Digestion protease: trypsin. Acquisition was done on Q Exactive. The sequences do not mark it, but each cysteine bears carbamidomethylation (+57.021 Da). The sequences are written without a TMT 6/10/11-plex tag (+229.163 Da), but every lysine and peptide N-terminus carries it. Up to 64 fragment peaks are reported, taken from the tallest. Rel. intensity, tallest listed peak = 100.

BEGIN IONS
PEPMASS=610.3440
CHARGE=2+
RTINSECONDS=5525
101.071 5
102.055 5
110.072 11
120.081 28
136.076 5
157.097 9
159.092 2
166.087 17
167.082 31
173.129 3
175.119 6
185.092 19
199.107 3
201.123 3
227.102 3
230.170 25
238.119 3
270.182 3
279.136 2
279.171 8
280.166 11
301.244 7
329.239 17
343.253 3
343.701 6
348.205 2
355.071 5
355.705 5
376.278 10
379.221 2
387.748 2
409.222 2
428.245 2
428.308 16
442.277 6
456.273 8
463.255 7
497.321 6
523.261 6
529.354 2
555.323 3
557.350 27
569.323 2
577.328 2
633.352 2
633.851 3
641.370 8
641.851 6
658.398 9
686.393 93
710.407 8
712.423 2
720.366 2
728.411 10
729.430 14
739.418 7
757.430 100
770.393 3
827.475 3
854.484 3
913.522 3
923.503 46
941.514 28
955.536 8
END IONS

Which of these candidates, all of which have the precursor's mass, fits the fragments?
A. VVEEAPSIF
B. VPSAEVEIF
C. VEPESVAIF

Answer: A
Match counts for b and y ions: 10 for A, 4 for B and 5 for C.

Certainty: 0.99
Peaks accounted for: 102.055 imm. E, 120.081 imm. F, 157.097 int. PS-28, 166.087 y1, 167.082 int. PS-18, 173.129 int. SI-28, 185.092 int. PS, 201.123 int. SI, 230.170 cleaved tag, 279.171 y2, 301.244 a1, 329.239 b1, 428.308 b2, 463.255 y4, 529.354 a3, 557.350 b3, 658.398 a4, 686.393 b4, 729.430 a5, 739.418 b5-18, 757.430 b5, 854.484 b6, 913.522 a7, 923.503 b7-18, 941.514 b7